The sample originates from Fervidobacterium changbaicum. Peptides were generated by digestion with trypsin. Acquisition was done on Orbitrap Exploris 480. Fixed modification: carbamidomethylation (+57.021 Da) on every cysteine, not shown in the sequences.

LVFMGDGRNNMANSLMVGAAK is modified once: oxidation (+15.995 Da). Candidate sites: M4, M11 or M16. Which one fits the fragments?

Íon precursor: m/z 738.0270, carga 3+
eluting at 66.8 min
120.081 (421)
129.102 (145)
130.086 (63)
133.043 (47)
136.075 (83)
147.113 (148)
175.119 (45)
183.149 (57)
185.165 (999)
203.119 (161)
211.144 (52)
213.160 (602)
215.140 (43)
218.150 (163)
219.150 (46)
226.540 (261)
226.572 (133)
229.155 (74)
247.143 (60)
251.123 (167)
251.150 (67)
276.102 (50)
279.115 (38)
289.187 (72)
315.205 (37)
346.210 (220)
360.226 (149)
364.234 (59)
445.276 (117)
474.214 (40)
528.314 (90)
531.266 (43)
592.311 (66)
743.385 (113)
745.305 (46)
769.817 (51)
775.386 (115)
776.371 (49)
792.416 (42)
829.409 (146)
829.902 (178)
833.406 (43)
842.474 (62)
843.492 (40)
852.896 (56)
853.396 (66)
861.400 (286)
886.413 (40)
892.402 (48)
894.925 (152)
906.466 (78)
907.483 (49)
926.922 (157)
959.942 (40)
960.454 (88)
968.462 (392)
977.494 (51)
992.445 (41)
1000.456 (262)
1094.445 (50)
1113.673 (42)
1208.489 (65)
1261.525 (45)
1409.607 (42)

What is seen for y6 at 592.311, y9 at 906.466 and y10 at 977.494 fits M16 and does not fit M11. It is M16, and not M4, that fits y15^2 at 775.386, y17^2 at 861.400 and y9 at 906.466. Modification site M16, peptide LVFMGDGRNNMANSLM[Oxidation]VGAAK.

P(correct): 99%
Fragment assignments: 120.08 -> imm F | 129.10 -> y1-18 | 130.09 -> y1-17 | 147.11 -> y1 | 185.17 -> a2 | 213.16 -> b2 | 218.15 -> y2 | 219.15 -> VF-28 internal | 247.14 -> VF internal | 279.12 -> FM internal | 289.19 -> y3 | 346.21 -> y4 | 360.23 -> b3 | 445.28 -> y5 | 528.31 -> y6-64 | 592.31 -> y6 | 743.39 -> y15-64^2 | 775.39 -> y15^2 | 792.42 -> y8 | 829.41 -> y17-64^2 | 842.47 -> y9-64 | 852.90 -> y17-17^2 | 853.40 -> y17-17^2 iso1 | 861.40 -> y17^2 | 894.93 -> y18-64^2 | 906.47 -> y9 | 926.92 -> y18^2 | 968.46 -> y19-64^2 | 977.49 -> y10 | 1000.46 -> y19^2